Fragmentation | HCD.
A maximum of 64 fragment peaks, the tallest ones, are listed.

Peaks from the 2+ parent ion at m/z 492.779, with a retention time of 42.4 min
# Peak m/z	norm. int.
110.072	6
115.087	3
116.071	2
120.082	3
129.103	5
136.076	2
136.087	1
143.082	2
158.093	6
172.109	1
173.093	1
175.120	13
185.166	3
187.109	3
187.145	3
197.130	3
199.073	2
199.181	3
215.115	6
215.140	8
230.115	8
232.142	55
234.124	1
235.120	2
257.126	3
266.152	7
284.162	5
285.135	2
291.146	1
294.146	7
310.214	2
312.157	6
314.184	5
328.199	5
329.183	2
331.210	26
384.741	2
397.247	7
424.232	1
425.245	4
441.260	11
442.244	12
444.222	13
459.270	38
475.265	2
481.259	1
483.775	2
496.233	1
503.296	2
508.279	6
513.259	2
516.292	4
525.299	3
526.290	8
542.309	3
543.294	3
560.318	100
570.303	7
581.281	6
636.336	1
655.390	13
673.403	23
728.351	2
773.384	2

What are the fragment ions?
y1 +R	175.120
y2 +G	232.142
y3 +V	331.210
y4 +Q	459.270
y5 +T	560.318
y6 +L	673.403
b2 +[Gln->pyro-Glu]-QS	199.073
b3 +I	312.157
b4 +L	425.245
b5 +T	526.290
y1-NH3	158.093
y2-NH3	215.115
y3-NH3	314.184
y4-H2O	441.260
y4-NH3	442.244
y5-H2O	542.309
y5-NH3	543.294
y6-H2O	655.390
y6-H2O++	328.199
y7-H2O++	384.741
b3-H2O	294.146
b5-H2O	508.279
b6-H2O	636.336
a3	284.162
a4	397.247
parent-H2O++	483.775
LT-CO internal	187.145
LT-H2O internal	197.130
LT internal	215.140
TQ internal	230.115
TQV internal	329.183

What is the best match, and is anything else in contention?
[Gln->pyro-Glu]-QSILTQVGR
Confidence: 99%

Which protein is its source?
TBC1 domain family member 25 (TBC1D25, Q3MII6), residues 167 to 175.

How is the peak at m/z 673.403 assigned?
Assignment for m/z 673.403: y6, i.e. the last 6 residues (LTQVGR), charge 1+.

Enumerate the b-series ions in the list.
b2, b3, b4 and b5.